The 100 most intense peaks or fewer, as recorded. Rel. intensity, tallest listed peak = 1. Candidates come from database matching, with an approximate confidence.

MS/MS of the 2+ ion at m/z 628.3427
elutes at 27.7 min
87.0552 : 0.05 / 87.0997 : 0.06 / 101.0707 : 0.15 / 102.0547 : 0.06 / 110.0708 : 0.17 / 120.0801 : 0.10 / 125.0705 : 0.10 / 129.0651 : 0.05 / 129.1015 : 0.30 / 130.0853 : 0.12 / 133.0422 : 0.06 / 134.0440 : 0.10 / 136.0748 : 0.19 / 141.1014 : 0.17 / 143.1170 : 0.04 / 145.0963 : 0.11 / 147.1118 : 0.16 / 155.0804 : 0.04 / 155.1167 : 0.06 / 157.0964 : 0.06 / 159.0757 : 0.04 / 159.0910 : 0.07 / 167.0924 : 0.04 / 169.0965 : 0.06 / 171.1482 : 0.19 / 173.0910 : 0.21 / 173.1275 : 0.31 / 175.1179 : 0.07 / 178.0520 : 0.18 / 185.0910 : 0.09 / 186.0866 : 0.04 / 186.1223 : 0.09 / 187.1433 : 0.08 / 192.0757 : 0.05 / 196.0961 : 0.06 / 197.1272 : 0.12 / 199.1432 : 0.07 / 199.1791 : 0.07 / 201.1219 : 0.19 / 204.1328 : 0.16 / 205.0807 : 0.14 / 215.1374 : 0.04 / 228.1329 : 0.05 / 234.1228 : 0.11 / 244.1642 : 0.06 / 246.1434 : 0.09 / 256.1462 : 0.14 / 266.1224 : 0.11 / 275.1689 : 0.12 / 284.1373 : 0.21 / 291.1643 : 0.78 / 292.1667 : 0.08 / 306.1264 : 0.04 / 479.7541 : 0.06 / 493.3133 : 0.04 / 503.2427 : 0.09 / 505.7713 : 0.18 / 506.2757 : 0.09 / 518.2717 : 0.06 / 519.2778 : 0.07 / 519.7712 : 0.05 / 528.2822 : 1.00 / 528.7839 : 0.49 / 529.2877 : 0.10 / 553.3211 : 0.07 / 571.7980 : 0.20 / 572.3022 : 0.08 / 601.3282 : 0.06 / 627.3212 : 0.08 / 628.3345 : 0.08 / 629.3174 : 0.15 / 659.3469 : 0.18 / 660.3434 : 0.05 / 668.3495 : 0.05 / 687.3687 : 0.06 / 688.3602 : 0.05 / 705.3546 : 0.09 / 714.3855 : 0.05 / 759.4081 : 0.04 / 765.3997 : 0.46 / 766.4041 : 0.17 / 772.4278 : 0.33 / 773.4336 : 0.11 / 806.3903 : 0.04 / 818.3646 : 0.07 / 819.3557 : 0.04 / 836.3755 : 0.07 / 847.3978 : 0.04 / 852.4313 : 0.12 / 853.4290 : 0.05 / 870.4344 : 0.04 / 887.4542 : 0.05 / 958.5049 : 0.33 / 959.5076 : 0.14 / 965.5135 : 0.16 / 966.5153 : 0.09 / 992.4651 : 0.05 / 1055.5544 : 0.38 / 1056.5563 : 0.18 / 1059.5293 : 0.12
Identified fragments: -
Ranked matches: unknown
Measured neutral mass: 1254.671 Da

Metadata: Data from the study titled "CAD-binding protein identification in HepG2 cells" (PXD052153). Species of origin: Homo sapiens. The peptides come from proteins digested with trypsin. Instrument used: Q Exactive. Fragmentation used: HCD.